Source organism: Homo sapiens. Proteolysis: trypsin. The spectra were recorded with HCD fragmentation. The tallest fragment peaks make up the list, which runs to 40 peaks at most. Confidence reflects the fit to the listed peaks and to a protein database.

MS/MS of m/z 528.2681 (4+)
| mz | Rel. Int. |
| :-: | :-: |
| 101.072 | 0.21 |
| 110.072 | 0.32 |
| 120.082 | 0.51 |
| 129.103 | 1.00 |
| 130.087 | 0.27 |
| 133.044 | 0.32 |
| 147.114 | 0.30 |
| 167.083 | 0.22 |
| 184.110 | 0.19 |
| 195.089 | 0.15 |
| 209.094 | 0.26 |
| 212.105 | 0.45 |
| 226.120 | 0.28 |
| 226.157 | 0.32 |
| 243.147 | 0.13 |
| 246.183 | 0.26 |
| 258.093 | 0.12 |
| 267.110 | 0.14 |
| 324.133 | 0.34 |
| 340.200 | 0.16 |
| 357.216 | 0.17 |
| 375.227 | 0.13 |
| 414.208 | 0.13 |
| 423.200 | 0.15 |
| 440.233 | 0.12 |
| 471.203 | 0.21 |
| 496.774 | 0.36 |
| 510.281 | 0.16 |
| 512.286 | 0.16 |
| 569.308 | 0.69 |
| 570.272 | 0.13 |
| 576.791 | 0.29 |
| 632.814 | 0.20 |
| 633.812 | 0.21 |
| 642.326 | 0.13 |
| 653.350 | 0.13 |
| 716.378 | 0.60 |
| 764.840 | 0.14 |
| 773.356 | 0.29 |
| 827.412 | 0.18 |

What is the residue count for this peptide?
18 amino acid residues.

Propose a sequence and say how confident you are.
#1 PNKPKPC[Carbamidomethyl]GLC[Carbamidomethyl]NQFGHEVK [high]

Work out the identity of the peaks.
147.114 y1 | 246.183 y2 | 375.227 y3 | 512.286 y4 | 569.308 y5 | 716.378 y6 | 773.356 y13²⁺ | 212.105 b2 | 340.200 b3 | 440.233 b8²⁺ | 496.774 b9²⁺ | 576.791 b10²⁺ | 633.812 b11²⁺ | 129.103 y1-H2O | 130.087 y1-NH3 | 357.216 y3-H2O | 827.412 y7-NH3 | 414.208 y7-NH3²⁺ | 764.840 y13-NH3²⁺ | 184.110 a2 | 195.089 internal GH | 226.157 internal KP | 243.147 internal NK | 258.093 internal PC[Carbamidomethyl] | 267.110 internal HE | 324.133 internal GHE | 423.200 internal GHEV | 471.203 internal FGHE | 653.350 internal PKPC[Carbamidomethyl]GL | 101.072 immonium Q | 110.072 immonium H | 120.082 immonium F | 133.044 immonium C(cam)

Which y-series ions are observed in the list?
y1, y2, y3, y4, y5, y6 and y13.

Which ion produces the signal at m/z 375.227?
Ion y3 is the peak at m/z 375.227: the last 3 residues (EVK), charge 1+.

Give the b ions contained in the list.
b2, b3, b8, b9, b10 and b11.